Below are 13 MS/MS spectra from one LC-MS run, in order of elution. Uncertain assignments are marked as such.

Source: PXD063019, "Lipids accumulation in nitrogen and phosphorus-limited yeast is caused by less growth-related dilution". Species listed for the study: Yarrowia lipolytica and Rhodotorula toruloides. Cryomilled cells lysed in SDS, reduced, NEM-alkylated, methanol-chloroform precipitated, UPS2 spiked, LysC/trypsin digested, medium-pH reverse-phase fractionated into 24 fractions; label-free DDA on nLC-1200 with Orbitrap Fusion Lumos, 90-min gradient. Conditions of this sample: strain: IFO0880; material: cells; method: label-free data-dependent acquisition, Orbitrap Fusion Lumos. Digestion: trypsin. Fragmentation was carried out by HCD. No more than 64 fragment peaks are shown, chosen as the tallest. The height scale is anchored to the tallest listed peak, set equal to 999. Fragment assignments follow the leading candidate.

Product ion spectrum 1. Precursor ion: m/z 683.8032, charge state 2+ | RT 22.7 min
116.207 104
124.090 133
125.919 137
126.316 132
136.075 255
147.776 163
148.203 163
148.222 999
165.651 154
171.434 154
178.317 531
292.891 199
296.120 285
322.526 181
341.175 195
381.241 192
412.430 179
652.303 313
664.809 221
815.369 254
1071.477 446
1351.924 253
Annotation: 1071.48 b10, 652.30 b7, 296.12 y2, 136.08 imm. Y, 815.37 b8
Top candidate: AEHATAAYQQYN
Confidence in the match: more likely than not

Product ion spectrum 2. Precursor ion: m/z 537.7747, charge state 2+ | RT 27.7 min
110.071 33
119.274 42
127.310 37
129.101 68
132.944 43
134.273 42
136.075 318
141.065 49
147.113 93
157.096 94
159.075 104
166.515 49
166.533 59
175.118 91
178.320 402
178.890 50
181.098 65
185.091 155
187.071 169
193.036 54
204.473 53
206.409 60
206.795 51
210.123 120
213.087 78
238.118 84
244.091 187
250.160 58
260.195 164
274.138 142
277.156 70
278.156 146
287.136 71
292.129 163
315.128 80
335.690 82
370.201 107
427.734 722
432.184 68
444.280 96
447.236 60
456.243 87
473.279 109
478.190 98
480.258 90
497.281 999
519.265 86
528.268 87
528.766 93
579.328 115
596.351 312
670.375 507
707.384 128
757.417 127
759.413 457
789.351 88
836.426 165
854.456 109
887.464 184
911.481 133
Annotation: 497.28 y5, 759.41 y7, 136.08 imm. Y, 596.35 y6, 244.09 b3, 887.46 y9, 187.07 b2, 292.13 internal-GAY, 579.33 y6-NH3, 159.08 a2, 478.19 b5, 528.77 precursor-H2O²⁺ 13C, 175.12 y1, 480.26 y5-NH3, 528.27 precursor-H2O²⁺, 315.13 b4, 287.14 a4
Top candidate: GEGAYVPPGAR at M+1
Confidence in the match: almost certain

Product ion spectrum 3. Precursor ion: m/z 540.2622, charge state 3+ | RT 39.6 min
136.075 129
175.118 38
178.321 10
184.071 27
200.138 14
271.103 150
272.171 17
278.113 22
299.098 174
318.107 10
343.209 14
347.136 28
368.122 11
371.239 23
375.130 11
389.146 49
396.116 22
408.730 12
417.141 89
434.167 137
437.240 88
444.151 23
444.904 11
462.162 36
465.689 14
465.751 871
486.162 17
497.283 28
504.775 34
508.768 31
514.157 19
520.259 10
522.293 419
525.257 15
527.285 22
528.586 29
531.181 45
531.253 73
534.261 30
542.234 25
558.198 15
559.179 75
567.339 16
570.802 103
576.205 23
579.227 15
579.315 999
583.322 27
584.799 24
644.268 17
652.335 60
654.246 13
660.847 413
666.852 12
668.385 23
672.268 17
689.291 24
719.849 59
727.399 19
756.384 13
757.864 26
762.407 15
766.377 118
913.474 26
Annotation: 579.32 y11²⁺, 465.75 y9²⁺, 522.29 y10²⁺, 660.85 y12²⁺, 299.10 b4, 271.10 a4, 434.17 a5, 136.08 imm. Y, 766.38 y15²⁺, 570.80 y11-NH3²⁺, 437.24 y8²⁺, 559.18 b6-NH3, 652.34 y12-NH3²⁺, 175.12 y1, 462.16 b5, 534.26 precursor-H2O³⁺, 913.47 y9-NH3, 757.86 y15-NH3²⁺, 689.29 b7, 371.24 y3, 668.39 y6-NH3, 576.21 b6, 444.15 b5-H2O, 278.11 internal-YN, 672.27 b7-NH3, 567.34 y5-NH3, 558.20 b6-H2O, 343.21 y6²⁺, 408.73 y7²⁺, 375.13 internal-D(-h2o)GGY
Top candidate: SD(-h2o)GGYNLGGMTGRPVR
Confidence in the match: more likely than not
Close rivals: S(-h2o)DGGYNLGGMTGRPVR, less likely
The site of the modification is ambiguous.

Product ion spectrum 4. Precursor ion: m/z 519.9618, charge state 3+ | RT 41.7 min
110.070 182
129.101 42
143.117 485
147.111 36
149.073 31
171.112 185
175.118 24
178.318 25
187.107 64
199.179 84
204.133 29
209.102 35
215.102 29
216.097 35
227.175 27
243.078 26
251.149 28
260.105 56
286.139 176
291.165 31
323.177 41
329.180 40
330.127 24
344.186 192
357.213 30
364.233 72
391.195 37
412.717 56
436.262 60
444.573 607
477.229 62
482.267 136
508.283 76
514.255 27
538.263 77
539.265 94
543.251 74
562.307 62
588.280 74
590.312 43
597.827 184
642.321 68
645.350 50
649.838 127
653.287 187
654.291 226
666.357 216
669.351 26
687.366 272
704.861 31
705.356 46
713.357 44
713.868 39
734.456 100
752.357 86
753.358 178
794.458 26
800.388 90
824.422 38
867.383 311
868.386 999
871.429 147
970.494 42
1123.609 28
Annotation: 444.57 y13³⁺, 687.37 y7, 666.36 y13²⁺, 344.19 y7²⁺, 597.83 y12²⁺, 110.07 imm. H, 482.27 y14³⁺, 734.46 b7, 199.18 a2, 364.23 b3, 187.11 y2-NH3, 477.23 y5, 562.31 y11²⁺, 436.26 b8²⁺, 412.72 y8²⁺, 590.31 y6, 129.10 y1-H2O, 824.42 y8, 147.11 y1, 291.17 y3, 204.13 y2, 1123.61 y11, 227.18 b2, 669.35 y7-H2O
Top candidate: LLHASLVHPIGESGK
Confidence in the match: almost certain

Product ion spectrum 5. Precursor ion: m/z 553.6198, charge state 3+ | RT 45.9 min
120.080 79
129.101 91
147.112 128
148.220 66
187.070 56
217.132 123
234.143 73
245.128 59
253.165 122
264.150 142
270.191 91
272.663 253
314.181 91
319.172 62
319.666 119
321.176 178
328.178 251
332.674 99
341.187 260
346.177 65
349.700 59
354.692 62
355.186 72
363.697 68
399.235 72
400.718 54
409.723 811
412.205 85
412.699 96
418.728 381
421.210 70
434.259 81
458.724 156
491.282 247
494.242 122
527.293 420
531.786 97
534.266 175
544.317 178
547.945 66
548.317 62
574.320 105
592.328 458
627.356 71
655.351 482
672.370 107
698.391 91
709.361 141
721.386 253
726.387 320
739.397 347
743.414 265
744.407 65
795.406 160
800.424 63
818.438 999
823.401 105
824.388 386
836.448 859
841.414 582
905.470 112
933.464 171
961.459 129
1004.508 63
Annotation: no assignments
Top candidate: no confident match

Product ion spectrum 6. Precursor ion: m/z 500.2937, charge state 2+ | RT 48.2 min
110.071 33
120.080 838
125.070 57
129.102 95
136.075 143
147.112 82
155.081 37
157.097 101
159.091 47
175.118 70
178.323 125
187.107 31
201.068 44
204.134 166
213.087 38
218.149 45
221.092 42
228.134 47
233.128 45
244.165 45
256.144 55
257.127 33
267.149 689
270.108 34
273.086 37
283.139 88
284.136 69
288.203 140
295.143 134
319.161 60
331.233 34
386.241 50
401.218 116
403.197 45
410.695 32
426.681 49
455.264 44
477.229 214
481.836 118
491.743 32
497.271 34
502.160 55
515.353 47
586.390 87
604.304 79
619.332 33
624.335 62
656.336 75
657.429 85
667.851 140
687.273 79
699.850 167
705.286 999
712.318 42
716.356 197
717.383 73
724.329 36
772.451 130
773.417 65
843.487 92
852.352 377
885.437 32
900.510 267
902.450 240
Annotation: 900.51 y10, 772.45 y8, 157.10 b2, 129.10 a2, 843.49 y9, 586.39 y6, 657.43 y7, 147.11 y1, 228.13 b3, 515.35 y5, 218.15 y2, 331.23 y3
Top candidate: VGADAAAILAK
Confidence in the match: highly likely

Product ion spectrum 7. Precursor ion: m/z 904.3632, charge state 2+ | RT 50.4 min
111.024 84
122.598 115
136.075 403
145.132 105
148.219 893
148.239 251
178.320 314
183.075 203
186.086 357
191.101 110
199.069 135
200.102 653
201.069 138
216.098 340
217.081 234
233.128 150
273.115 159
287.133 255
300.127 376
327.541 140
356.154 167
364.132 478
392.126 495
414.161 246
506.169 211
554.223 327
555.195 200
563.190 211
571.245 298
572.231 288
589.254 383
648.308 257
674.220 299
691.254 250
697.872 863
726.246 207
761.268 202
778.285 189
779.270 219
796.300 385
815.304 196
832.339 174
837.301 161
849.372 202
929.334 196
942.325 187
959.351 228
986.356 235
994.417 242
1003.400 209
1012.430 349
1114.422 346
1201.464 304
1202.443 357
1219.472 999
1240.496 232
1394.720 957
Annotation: 1219.47 y9, 200.10 b2, 392.13 internal-YC(nem), 364.13 internal-YC(nem)-CO, 136.08 imm. Y, 589.25 b6, 300.13 internal-NGQ, 186.09 internal-GQ, 1202.44 y9-NH3, 1012.43 b9, 216.10 y2-H2O, 1201.46 y9-H2O, 571.25 b6-H2O, 572.23 b6-NH3, 287.13 b3, 994.42 b9-H2O, 217.08 y2-NH3, 1240.50 b10, 959.35 y7, 779.27 y6-NH3, 563.19 internal-C(nem)YNG, 506.17 internal-C(nem)YN, 183.08 b2-NH3, 849.37 b8, 815.30 internal-PYYC(nem)Y, 778.29 y6-H2O, 942.33 y7-NH3, 832.34 b8-NH3, 356.15 b4-H2O, 273.12 y3-H2O
Top candidate: AQSSTNPYYC(nem)YNGQS
Confidence in the match: highly likely

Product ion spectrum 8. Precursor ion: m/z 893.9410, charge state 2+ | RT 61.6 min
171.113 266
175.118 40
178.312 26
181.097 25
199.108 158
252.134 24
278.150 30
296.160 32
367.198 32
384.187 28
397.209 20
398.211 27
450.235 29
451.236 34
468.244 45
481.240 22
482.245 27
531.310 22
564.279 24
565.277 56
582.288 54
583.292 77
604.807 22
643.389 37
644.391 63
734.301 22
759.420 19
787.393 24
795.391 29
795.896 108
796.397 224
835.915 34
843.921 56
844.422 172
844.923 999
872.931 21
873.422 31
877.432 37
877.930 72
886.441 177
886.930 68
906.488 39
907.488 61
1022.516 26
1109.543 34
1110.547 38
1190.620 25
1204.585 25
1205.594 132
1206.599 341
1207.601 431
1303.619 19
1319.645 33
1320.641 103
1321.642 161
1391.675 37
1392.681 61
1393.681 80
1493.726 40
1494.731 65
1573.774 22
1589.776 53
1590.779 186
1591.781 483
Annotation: 171.11 a2, 199.11 b2, 1205.59 y10 13C, 583.29 b6 13C, 644.39 y5 13C, 582.29 b6, 468.24 b5, 175.12 y1, 643.39 y5, 296.16 b3, 278.15 b3-H2O, 450.24 b5-H2O, 181.10 b2-H2O, 1204.59 y10, 564.28 b6-H2O, 397.21 b4
Top candidate: TPPTANPSDFDLQNIR at M+1
Confidence in the match: highly likely

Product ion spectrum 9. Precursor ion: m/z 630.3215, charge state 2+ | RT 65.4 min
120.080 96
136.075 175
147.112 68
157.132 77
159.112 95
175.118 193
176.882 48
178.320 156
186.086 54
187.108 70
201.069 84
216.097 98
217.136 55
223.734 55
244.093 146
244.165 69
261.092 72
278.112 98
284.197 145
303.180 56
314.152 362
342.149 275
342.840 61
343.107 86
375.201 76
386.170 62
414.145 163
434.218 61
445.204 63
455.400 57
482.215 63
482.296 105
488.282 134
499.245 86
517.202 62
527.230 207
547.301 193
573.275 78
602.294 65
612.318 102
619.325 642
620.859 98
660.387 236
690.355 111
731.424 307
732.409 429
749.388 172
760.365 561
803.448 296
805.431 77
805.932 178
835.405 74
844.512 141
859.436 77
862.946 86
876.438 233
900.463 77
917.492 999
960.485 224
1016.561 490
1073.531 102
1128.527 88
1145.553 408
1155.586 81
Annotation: 917.49 y8, 619.33 y5, 732.41 y6, 1145.55 y9, 314.15 a2, 803.45 y7, 342.15 b2, 527.23 b4, 175.12 y1, 414.15 internal-C(nem)NA, 488.28 y4, 1128.53 y9-NH3, 343.11 internal-C(nem)N, 573.28 y9²⁺, 900.46 y8-NH3, 375.20 y3, 602.29 y5-NH3, 186.09 internal-NA
Top candidate: IC(nem)NAIMLAER at M+1
Confidence in the match: highly likely

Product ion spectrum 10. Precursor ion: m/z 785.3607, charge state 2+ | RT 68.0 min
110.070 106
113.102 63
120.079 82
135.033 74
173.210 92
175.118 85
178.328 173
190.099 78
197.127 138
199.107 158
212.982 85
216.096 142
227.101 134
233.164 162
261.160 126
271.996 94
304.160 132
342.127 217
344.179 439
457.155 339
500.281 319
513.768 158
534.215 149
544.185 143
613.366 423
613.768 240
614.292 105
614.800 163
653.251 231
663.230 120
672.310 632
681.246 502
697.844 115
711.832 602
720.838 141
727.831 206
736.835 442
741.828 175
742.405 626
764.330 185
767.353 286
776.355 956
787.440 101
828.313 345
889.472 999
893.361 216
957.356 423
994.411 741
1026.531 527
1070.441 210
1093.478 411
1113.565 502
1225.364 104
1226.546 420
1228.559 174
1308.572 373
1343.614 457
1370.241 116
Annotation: 889.47 y7, 776.36 precursor-H2O²⁺, 672.31 y11²⁺, 742.41 y6, 711.83 b12²⁺, 1026.53 y8, 1113.57 y9, 681.25 b6, 1343.61 y11, 736.84 y12²⁺, 344.18 y3, 613.37 y5, 957.36 b8, 1226.55 b10, 828.31 b7, 457.16 b4, 500.28 y4, 613.77 b10²⁺, 653.25 a6, 342.13 b3, 1070.44 b9, 727.83 y12-H2O²⁺, 614.80 y10²⁺, 513.77 y8²⁺, 199.11 a2, 544.19 b5, 197.13 internal-PV, 227.10 b2, 663.23 b6-H2O, 110.07 imm. H, 120.08 imm. F
Top candidate: PEDDSHFELRPVE
Confidence in the match: almost certain

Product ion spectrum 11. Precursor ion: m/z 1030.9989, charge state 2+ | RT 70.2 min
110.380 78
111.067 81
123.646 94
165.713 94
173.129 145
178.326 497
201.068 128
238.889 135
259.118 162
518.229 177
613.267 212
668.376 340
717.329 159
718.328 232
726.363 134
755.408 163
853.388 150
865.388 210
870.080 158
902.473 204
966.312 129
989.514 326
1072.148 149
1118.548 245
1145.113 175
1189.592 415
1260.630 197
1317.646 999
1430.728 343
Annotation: 1317.65 y13, 1189.59 y11, 1430.73 y14, 668.38 y6, 989.51 y9, 1118.55 y10, 613.27 b5-H2O, 902.47 y8, 1260.63 y12, 755.41 y7, 173.13 a2, 726.36 b6-H2O
Top candidate: SLC(nem)TTLGAAESFSPSHLSK
Confidence in the match: almost certain

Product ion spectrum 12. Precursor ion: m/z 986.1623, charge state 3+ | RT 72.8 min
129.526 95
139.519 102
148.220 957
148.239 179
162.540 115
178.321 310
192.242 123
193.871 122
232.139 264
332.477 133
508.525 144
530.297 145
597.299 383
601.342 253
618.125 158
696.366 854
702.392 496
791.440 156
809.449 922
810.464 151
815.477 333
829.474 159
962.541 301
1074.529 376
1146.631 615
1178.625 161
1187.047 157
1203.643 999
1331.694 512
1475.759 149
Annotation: 1203.64 y12, 809.45 b8, 696.37 b7, 1146.63 y11, 1331.69 y14, 702.39 y7, 597.30 b6, 1074.53 y23²⁺, 815.48 y8, 962.54 y9, 232.14 y2, 601.34 y6, 1178.63 b12, 791.44 b8-H2O, 1475.76 y16, 530.30 y5
Top candidate: SAHSTLVLPNSASTN(deam)GSGAGPSFLTAANLGR
Confidence in the match: highly likely

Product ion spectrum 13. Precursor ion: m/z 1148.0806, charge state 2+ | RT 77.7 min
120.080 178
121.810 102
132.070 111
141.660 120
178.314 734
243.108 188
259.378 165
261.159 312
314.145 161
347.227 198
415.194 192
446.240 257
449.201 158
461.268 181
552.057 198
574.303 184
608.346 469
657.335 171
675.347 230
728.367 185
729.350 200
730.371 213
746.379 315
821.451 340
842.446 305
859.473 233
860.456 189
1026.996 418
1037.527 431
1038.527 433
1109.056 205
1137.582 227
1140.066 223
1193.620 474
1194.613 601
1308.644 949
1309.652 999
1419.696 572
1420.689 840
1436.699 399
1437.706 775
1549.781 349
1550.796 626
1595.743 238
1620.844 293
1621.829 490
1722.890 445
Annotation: 1309.65 y12 13C, 1308.64 y12, 1420.69 y13-NH3 13C, 1550.80 y14 13C, 1419.70 y13-NH3, 1193.62 y11, 608.35 y5, 1038.53 y9 13C, 1037.53 y9, 1436.70 y13, 1549.78 y14, 821.45 y7, 746.38 b7, 261.16 b2, 842.45 b8-NH3, 1620.84 y15, 446.24 b4, 859.47 b8, 675.35 b6, 729.35 b7-NH3, 347.23 y3, 415.19 internal-ANQT, 243.11 internal-NQ, 728.37 b7-H2O, 574.30 b5, 461.27 y4, 120.08 imm. F, 657.34 b6-H2O, 314.15 internal-ANQ
Top candidate: FLANQTAIQN(deam)GVTDNVFNSIK
Confidence in the match: highly likely